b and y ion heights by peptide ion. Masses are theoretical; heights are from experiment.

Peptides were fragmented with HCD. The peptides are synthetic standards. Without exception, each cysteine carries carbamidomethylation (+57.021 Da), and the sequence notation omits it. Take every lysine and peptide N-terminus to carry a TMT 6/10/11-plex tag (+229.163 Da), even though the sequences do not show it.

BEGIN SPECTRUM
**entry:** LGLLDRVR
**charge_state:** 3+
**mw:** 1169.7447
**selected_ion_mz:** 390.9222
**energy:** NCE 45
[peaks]
175.1190 <64> = y1
215.6479 <19> = y3++
273.1613 <1> = y4++
274.1874 <28> = y2
329.7034 <2> = y5++
343.2543 <46> = b1
386.2454 <1> = y6++
400.2757 <100> = b2
414.7561 <4> = y7++
430.2885 <4> = y3
513.3598 <15> = b3
545.3154 <1> = y4
658.3995 <1> = y5
741.4708 <2> = b5
END SPECTRUM

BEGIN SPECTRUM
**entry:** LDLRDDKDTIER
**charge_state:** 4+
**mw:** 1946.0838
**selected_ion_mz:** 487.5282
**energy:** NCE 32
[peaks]
175.1190 <4> = y1
343.2543 <1> = b1
458.2812 <46> = b2
477.2732 <4> = b8+++
479.2638 <2> = b6++
495.7927 <3> = y6++
497.2773 <100> = y10+++
510.9558 <1> = b9+++
518.2933 <4> = y4
553.3062 <2> = y7++
591.6647 <4> = b11+++
610.8196 <4> = y8++
END SPECTRUM

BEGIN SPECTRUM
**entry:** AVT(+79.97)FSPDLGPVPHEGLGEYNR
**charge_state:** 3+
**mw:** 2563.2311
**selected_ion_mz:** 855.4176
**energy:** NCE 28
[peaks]
175.1190 <4> = y1
289.1619 <2> = y2
301.2073 <8> = b1
400.2757 <6> = b2
452.2252 <6> = y3
537.7518 <14> = y9++
581.2897 <3> = b3
586.2782 <100> = y10++
638.2892 <8> = y5
684.3387 <9> = y12++
712.8495 <13> = y13++
769.3915 <36> = y14++
808.3948 <19> = y7
814.4078 <4> = b13++
815.3902 <14> = b5
875.4314 <13> = y16++
878.9291 <5> = b14++
918.9474 <5> = y17++
937.4374 <18> = y8
992.4926 <8> = b17++
1027.4698 <13> = b7
1074.4963 <7> = y9
1140.5540 <7> = b8
1171.5491 <59> = y10
1197.5754 <11> = b9
1270.6174 <3> = y11
1367.6703 <6> = y12
1393.6967 <8> = b11
1424.6917 <5> = y13
END SPECTRUM

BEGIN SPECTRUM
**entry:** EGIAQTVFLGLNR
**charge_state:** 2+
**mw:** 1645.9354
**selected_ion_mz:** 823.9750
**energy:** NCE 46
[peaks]
175.1190 <71> = y1
289.1619 <11> = y2
359.2128 <68> = b1
360.2136 <5> = y6++
402.2459 <6> = y3
416.2343 <100> = b2
459.2674 <19> = y4
460.2716 <3> = y8++
529.3184 <85> = b3
572.3515 <19> = y5
600.3555 <71> = b4
719.4199 <15> = y6
728.4140 <62> = b5
818.4883 <10> = y7
829.4617 <49> = b6
919.5359 <9> = y8
928.5301 <17> = b7
1047.5946 <7> = y9
1075.5985 <9> = b8
1118.6317 <9> = y10
1231.7157 <2> = y11
1288.7372 <9> = y12
END SPECTRUM

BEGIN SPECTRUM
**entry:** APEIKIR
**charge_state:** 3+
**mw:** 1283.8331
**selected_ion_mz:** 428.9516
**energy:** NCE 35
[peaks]
175.1190 <82> = y1
288.2030 <7> = y2
301.2073 <53> = b1
323.2341 <3> = y3++
379.7761 <33> = y4++
398.2601 <2> = b2
444.2974 <2> = y5++
492.8238 <100> = y6++
499.3260 <99> = b5++
527.3027 <57> = b3
555.8680 <31> = b6++
640.3867 <9> = b4
645.4609 <3> = y3
758.5450 <3> = y4
887.5876 <3> = y5
984.6403 <10> = y6
END SPECTRUM

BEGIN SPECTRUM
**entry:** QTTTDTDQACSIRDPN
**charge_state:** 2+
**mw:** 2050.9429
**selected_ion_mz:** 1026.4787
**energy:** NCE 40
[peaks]
133.0608 <6> = y1
230.1135 <32> = y2
345.1405 <16> = y3
358.2288 <100> = b1
459.2765 <35> = b2
501.2416 <7> = y4
560.3242 <27> = b3
661.3718 <12> = b4
701.3577 <11> = y6
776.3987 <52> = b5
877.4465 <12> = b6
911.9256 <16> = b14++
932.4254 <12> = y8
992.4734 <47> = b7
1060.4840 <26> = y9
1120.5320 <9> = b8
1276.5586 <12> = y11
END SPECTRUM

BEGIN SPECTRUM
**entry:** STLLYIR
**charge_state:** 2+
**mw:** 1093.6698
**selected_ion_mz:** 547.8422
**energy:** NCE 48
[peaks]
175.1190 <100> = y1
288.2030 <12> = y2
317.2022 <19> = b1
418.2499 <57> = b2
451.2664 <8> = y3
531.3340 <86> = b3
564.3504 <5> = y4
644.4180 <42> = b4
677.4344 <3> = y5
778.4822 <3> = y6
807.4814 <5> = b5
END SPECTRUM

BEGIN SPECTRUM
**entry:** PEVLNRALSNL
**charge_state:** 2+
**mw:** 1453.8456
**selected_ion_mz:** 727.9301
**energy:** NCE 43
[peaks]
132.1019 <6> = y1
246.1448 <10> = y2
333.1768 <5> = y3
456.2656 <97> = b2
469.7847 <31> = b6++
505.3032 <8> = b7++
555.3340 <100> = b3
561.8453 <5> = b8++
605.3613 <6> = b9++
662.3828 <9> = b10++
668.4180 <60> = b4
673.3992 <10> = y6
782.4610 <25> = b5
787.4421 <11> = y7
900.5261 <11> = y8
938.5621 <4> = b6
999.5945 <19> = y9
1009.5992 <3> = b7
1128.6372 <5> = y10
END SPECTRUM

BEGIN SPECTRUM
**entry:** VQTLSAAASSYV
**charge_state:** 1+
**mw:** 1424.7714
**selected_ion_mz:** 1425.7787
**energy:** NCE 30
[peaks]
329.2386 <29> = b1
457.2972 <46> = b2
558.3448 <60> = b3
671.4290 <72> = b4
758.4610 <71> = b5
829.4981 <80> = b6
900.5352 <100> = b7
971.5723 <79> = b8
1058.6044 <44> = b9
1145.6364 <17> = b10
1308.6997 <8> = b11
END SPECTRUM

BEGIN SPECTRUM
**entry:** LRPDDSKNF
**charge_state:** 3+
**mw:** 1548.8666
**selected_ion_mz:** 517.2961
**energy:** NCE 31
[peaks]
166.0863 <7> = y1
250.1813 <4> = b2++
280.1292 <5> = y2
356.2212 <70> = b4++
413.7346 <100> = b5++
457.2507 <5> = b6++
526.2665 <2> = y7++
635.8796 <4> = b7++
637.3871 <9> = y3
692.9011 <2> = b8++
711.4351 <3> = b4
724.4191 <47> = y4
826.4620 <7> = b5
839.4460 <28> = y5
913.4941 <2> = b6
954.4730 <2> = y6
1051.5258 <4> = y7
END SPECTRUM